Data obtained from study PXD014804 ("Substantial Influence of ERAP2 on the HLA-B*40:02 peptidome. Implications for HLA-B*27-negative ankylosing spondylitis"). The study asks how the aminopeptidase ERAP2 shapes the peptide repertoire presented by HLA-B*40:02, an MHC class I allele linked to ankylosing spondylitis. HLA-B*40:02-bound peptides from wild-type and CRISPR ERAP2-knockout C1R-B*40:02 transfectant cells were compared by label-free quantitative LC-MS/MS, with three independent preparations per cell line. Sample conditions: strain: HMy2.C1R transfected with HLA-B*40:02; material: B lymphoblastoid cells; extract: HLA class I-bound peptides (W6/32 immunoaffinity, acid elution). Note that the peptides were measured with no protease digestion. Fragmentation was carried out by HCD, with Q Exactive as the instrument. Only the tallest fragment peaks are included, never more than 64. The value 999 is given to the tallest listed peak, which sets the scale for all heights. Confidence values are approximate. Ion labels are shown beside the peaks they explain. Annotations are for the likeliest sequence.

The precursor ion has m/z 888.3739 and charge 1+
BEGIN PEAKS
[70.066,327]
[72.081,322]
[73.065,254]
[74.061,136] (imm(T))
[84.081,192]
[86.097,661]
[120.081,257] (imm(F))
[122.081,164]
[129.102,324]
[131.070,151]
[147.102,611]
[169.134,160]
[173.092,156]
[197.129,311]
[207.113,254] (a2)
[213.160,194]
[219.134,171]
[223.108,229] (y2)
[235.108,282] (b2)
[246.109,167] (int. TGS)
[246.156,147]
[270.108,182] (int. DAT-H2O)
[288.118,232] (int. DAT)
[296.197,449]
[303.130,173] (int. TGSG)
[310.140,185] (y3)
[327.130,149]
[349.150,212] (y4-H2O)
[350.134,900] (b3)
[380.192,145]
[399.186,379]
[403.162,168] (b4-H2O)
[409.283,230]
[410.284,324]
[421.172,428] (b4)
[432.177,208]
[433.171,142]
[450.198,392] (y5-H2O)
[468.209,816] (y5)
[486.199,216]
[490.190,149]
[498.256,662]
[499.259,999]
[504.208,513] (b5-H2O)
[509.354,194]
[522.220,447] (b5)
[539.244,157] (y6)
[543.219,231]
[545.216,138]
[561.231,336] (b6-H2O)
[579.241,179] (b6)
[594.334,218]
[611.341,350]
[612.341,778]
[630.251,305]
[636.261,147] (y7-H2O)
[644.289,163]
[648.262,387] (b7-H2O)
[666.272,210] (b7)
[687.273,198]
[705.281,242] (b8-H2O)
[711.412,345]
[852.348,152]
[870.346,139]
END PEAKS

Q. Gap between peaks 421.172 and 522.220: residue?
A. The match is threonine (T): gap 101.048, residue mass 101.048.

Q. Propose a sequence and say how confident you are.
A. {"SFDATGSGF": "99%"}

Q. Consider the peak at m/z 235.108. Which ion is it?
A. m/z 235.108 is identified as b2, representing the first 2 residues (SF), charge 1+.

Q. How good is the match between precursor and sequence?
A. The calculated m/z is 888.3734, so the error is +0.6 ppm.

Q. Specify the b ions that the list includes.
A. b2, b3, b4, b5, b6 and b7.